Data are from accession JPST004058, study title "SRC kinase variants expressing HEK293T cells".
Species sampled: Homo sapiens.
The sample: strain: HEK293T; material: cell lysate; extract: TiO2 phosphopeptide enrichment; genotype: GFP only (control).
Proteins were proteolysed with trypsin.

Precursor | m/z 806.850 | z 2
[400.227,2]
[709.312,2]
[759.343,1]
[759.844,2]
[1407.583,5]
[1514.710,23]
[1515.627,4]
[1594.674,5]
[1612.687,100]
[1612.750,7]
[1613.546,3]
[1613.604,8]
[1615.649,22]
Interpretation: RKDSEEEAAS[Phospho]PEGK - low / RKDS[Phospho]EEEAASPEGK - very low
The doubt is over which residue is modified.
Measured neutral mass: 1611.685 Da
Peak annotations, assuming the first: b3 +RKD at 400.227, precursor at 1612.687